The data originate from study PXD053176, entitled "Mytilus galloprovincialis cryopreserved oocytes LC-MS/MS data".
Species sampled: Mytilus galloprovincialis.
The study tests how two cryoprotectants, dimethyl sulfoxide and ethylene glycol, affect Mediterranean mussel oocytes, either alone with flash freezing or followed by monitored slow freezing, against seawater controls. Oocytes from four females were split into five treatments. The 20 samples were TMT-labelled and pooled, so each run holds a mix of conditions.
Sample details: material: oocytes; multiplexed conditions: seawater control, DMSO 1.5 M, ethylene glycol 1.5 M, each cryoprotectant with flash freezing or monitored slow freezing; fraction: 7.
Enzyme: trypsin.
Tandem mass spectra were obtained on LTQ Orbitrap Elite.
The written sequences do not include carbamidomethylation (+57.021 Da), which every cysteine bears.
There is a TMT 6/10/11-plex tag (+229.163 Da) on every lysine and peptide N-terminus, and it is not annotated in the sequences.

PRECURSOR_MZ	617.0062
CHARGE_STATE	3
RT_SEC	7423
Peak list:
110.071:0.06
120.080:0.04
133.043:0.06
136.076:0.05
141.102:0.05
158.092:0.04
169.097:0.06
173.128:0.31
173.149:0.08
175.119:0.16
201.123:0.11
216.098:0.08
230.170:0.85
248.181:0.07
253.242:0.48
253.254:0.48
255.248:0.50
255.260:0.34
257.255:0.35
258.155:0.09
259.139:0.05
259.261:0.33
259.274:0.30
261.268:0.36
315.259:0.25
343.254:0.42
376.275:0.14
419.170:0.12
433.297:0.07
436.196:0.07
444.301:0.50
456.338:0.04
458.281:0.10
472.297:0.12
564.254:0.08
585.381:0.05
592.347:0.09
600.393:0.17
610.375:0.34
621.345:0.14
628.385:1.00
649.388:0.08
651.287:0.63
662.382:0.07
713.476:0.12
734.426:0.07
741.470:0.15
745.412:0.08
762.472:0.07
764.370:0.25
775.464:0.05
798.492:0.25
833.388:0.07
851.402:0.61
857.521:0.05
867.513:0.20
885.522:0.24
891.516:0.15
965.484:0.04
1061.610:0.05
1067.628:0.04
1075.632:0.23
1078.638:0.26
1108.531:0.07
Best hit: ITPSIGSISISQCTR
Conf.: 0.99
Other contenders: none in contention
Mods: only the fixed ones
Chemical formula: C75[13C]4H138N21[15N]O26S
Error: -0.5 ppm
Backbone bonds with an ion: 12 of 14
Protein: Uncharacterized protein (MGAL_10B058600, A0A8B6F3H4)
Location: 1291-1305
Taxon: Mytilus galloprovincialis
Observed mass: 1847.997 Da
Order taken from the database: P3-S4, C13-T14
Peak identities: 133.04 [C(cam) immonium]; 158.09 [y1-NH3]; 173.13 [internal SI-CO]; 175.12 [y1]; 201.12 [internal SI]; 216.10 [internal SQ]; 230.17 [intact tag]; 258.16 [y2-H2O]; 259.14 [y2-NH3]; 315.26 [a1]; 343.25 [b1]; 419.17 [y3-NH3]; 436.20 [y3]; 444.30 [b2]; 564.25 [y4]; 600.39 [a4]; 610.38 [b4-H2O]; 628.39 [b4]; 651.29 [y5]; 713.48 [a5]; 741.47 [b5]; 764.37 [y6]; 798.49 [b6]; 833.39 [y7-H2O]; 851.40 [y7]; 867.51 [b7-H2O]; 885.52 [b7]; 1067.63 [b9-H2O]; 1108.53 [y10]